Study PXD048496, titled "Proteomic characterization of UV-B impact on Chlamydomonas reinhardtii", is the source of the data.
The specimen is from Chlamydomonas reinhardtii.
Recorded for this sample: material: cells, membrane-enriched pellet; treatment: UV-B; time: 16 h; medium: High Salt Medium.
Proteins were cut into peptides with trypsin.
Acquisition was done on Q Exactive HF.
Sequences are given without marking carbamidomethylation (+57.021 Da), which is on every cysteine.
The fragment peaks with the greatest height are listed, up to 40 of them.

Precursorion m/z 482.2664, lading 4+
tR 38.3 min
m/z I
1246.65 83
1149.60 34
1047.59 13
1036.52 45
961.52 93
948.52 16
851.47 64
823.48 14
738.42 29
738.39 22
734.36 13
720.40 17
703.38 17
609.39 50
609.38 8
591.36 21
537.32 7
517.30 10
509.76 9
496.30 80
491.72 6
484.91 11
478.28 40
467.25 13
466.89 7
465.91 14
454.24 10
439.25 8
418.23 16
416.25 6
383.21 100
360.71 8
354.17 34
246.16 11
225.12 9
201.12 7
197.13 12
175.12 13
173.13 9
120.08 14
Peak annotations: 120.08 is imm(F); 201.12 is y(2)-NH3; 418.23 is y(4); 517.30 is y(5); 738.39 is b(8); 823.48 is a(9); 851.47 is b(9); 948.52 is b(10); 1047.59 is b(11)
Top candidate: KGGTSHLGLPVFNTVAEAK
Confidence: 0.90
PTMs: none
Formula: C86H140N24O26
Theoretical neutral mass: 1925.0371 Da
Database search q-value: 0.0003